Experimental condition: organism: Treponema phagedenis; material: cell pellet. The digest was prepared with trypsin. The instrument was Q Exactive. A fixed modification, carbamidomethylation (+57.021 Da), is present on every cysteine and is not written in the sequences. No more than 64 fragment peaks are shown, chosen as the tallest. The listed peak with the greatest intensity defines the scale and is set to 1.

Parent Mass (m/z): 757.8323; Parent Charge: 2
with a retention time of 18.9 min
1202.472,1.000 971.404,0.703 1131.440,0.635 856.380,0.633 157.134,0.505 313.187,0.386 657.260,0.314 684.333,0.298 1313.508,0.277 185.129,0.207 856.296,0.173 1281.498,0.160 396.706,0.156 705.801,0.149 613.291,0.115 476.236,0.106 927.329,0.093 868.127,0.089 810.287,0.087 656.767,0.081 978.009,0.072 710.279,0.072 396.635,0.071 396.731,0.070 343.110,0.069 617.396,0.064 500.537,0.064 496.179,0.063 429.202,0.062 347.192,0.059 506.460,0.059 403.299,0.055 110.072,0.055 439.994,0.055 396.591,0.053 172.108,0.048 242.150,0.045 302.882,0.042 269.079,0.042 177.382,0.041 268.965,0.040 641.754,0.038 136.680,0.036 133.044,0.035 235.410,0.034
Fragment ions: 347.19 is y3 +AEK, 476.24 is y4 +E, 613.29 is y5 +H, 684.33 is y6 +A, 856.38 is y8 +GD, 971.40 is y9 +N(deam), 1131.44 is y10 +C, 1202.47 is y11 +A, 185.13 is b2 +AL, 313.19 is b3 +Q, 1313.51 is y12-17, 656.77 is y12-18^2, 657.26 is y12-17^2, 157.13 is a2, 242.15 is internal LQ, 110.07 is Imm-H, 133.04 is Imm-C(cam)
Match: ALQACN(deam)GDAHEAEK
Posterior probability: 99%
Modifications: deamidation on N6; Calculated monoisotopic mass: 1513.6467 Da; Precursor error: +2.2 ppm; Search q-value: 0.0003; From protein: Elongation factor Ts (tsf, A0A0B7GS02); Precursor neutral mass: 1513.650 Da; Residues the ladder does not order: A1-L2, G7-D8, A12-K14